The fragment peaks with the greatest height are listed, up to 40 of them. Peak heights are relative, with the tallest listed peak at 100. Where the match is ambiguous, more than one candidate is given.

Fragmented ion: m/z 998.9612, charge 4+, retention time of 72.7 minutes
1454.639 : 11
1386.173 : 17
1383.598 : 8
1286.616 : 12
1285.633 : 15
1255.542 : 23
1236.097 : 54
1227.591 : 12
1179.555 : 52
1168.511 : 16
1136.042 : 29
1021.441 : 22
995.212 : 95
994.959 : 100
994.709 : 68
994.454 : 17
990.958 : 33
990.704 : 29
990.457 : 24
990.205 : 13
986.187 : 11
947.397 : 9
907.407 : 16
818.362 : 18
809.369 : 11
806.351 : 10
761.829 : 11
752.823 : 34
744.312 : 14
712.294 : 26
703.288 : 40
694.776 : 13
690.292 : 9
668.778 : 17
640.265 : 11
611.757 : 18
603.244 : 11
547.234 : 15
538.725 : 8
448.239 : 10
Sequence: QGQHQQQEEEGGSVLSGFSKHFLAQSFNTNEDTAEK, very strong, 99%
Calculated mass: 3991.8209 Da
Bonds covered: 17 of 35
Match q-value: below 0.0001
Interpreted peaks:
448.239  y4
538.725  b9-NH3^2
547.234  b9^2
603.244  b10-NH3^2
611.757  b10^2
640.265  b11^2
668.778  b12^2
690.292  b6-NH3
703.288  b13-H2O^2
712.294  b13^2
752.823  b14-H2O^2
761.829  b14^2
806.351  y7
809.369  b22^3
818.362  b15^2
907.407  y8
947.397  b8-NH3
994.454  prec-H2O^4
994.709  prec-NH3^4
994.959  prec-NH3^4 iso1
995.212  prec-NH3^4 iso2
1021.441  y9
1136.042  y20^2
1168.511  y10
1179.555  y21^2
1227.591  y22-NH3^2
1236.097  y22^2
1255.542  y11
1285.633  y23^2
1383.598  y12
1386.173  y26^2
1454.639  y13

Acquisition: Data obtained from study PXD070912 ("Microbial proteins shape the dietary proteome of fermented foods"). Conditions of this sample: material: tempeh; extract: SDS lysate, S-Trap tryptic peptides. The proteins underwent trypsin digestion. Spectra were recorded on Orbitrap Exploris 480 using HCD fragmentation.